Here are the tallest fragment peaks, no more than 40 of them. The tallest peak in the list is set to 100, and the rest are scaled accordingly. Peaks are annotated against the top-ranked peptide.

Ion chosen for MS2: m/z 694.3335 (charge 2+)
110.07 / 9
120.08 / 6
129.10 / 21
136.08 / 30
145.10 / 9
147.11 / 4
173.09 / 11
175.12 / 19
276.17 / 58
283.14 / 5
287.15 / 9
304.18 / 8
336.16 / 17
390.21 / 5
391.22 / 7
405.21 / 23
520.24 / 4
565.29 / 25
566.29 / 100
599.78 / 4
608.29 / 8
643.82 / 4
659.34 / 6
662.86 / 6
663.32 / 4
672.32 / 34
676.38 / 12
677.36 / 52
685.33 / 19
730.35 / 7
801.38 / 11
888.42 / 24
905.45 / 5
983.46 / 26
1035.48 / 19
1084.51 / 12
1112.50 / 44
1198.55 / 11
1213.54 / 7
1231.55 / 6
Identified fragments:
175.12  y1 +R
276.17  y2 +T
405.21  y3 +E
520.24  y4 +D
905.45  y8
608.29  y10++ +YF
173.09  b2 +TA
336.16  b3 +Y
983.46  b9
1112.50  b10 +E
1213.54  b11 +T
730.35  y6-NH3
801.38  y7-NH3
888.42  y8-NH3
1035.48  y9-NH3
1198.55  y10-NH3
599.78  y10-NH3++
145.10  a2
1084.51  a10
685.33  precursor-H2O++
120.08  immonium F
136.08  immonium Y
Top hit: TAYFSAARDETR
Certainty: 99%
Competing matches: none in contention
PTMs: none
Calculated monoisotopic mass: 1386.6528 Da
Precursor mass error: -0.2 ppm
Bonds covered: 7 of 11
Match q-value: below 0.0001
Protein match: Type II and III secretion system protein (Amuc_1638, B2UM14)
Residues: 204-215
Organism: Akkermansia muciniphila
Observed mass: 1386.652 Da
Order not shown by the fragments: T1-A2, S5-R8

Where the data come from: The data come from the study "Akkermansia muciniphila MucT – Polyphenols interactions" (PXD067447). Sample: Akkermansia muciniphila ATCC BAA-835. Proteins were cut into peptides with trypsin. Tandem mass spectra were obtained on Orbitrap Exploris 480 by means of HCD fragmentation.